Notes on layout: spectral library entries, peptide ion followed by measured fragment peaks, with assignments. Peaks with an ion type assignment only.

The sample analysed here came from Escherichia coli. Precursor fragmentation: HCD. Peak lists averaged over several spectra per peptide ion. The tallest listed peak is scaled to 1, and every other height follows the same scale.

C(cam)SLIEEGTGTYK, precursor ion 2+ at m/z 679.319
* 129.102/0.24 (y1-H2O)
* 130.086/0.10 (y1-NH3)
* 133.043/0.22 (a1)
* 136.076/0.17 (imm(Y))
* 147.113/0.21 (y1)
* 220.075/0.43 (a2)
* 230.060/0.33 (b2-H2O)
* 248.070/0.61 (b2)
* 310.176/0.18 (y2)
* 343.144/1.00 (b3-H2O)
* 361.154/0.92 (b3)
* 411.224/0.10 (y3)
* 468.246/0.18 (y4)
* 569.294/0.11 (y5)
* 626.315/0.43 (y6)
* 737.344/0.11 (y7-H2O)
* 755.358/0.36 (y7)
* 866.390/0.30 (y8-H2O)
* 884.400/0.82 (y8)
* 997.484/0.63 (y9)
* 1110.570/0.28 (y10)
* 1197.601/0.09 (y11)
Probability correct: 99%